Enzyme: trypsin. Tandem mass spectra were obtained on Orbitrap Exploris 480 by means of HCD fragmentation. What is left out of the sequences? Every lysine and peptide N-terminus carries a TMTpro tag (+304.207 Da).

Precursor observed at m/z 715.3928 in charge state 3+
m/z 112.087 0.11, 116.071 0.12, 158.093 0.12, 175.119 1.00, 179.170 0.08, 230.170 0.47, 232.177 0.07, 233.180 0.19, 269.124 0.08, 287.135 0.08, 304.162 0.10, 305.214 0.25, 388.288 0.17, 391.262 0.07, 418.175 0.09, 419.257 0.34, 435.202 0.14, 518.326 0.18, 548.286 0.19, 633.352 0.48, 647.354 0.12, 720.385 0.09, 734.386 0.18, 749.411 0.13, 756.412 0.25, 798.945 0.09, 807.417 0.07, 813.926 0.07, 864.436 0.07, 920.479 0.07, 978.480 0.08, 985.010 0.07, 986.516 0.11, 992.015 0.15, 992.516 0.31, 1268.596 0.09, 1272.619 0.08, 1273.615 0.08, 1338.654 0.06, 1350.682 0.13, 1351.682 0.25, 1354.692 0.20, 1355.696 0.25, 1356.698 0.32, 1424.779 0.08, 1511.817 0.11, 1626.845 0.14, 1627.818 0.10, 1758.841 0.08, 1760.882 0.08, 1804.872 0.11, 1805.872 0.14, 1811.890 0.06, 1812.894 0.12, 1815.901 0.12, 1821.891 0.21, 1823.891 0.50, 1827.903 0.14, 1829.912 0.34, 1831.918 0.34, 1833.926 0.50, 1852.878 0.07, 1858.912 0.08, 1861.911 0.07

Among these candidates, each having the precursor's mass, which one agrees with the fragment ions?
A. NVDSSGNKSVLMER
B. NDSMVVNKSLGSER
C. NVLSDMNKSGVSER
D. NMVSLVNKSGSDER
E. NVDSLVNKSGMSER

A = NVDSSGNKSVLMER. b and y ions matched: 20 for A, 3 for B, 6 for C, 3 for D and 11 for E.

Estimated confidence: 0.99
Fragment matches: R-NH3 immonium = 112.09, y1-NH3 = 158.09, y1 = 175.12, y2-NH3 = 287.14, y2 = 304.16, cleaved tag = 305.21, a1 = 391.26, y3-NH3 = 418.18, b1 = 419.26, y3 = 435.20, b2 = 518.33, y4 = 548.29, b3 = 633.35, y5 = 647.35, b4 = 720.39, y6 = 734.39, b9^2 = 749.41, y11^2 = 756.41, b10^2 = 798.95, b5 = 807.42, y12^2 = 813.93, b6 = 864.44, b7 = 978.48, y10 = 1424.78, y11 = 1511.82, y12 = 1626.85